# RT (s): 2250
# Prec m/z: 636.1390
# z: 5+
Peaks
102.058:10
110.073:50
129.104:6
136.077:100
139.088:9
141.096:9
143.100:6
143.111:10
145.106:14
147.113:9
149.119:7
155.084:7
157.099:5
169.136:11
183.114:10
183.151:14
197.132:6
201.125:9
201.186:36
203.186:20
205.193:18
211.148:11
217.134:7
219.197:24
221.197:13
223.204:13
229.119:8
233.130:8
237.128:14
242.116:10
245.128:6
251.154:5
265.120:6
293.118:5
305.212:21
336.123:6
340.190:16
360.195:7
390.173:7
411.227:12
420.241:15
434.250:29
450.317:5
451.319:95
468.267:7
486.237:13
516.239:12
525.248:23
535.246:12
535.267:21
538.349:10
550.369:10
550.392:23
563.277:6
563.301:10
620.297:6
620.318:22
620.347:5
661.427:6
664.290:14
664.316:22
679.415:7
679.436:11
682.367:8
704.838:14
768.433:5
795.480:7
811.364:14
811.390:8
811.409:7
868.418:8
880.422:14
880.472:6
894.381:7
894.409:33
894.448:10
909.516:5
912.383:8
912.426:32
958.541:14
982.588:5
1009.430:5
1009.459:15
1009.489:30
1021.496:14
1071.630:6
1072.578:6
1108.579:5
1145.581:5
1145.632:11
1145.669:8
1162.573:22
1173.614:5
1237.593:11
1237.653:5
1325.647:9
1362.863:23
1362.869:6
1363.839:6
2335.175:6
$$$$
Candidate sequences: {"(+304.21)-DDEFTHLYTLIVRPDNTYEVK(+304.21)": 0.99}
Elemental formula: C130[13C]14H222N34[15N]2O44
Calculated mass: 3175.6651 Da
Precursor mass error: -2.0 ppm
Explained intensity: 39%
Species: Felis catus
Neutral mass: 3175.659 Da
Peak annotations: 110.073 is H immonium | 136.077 is Y immonium | 305.212 is whole tag | 420.241 is b1 | 451.319 is y1 | 516.239 is b6-H2O++ | 525.248 is b6++ | 535.267 is b2 | 550.392 is y2 | 661.427 is y3-H2O | 664.316 is b3 | 679.436 is y3 | 704.838 is b9-H2O++ | 811.390 is b4 | 894.409 is b5-H2O | 912.426 is b5 | 1108.579 is b16-H2O++ | 1162.573 is b7 | 1325.647 is b8 | 2335.175 is b17

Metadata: Sample origin: Felis catus. Experimental condition: time: 7 days post-infection. The protein sample was treated with trypsin for digestion. The peptides were measured on TripleTOF 5600.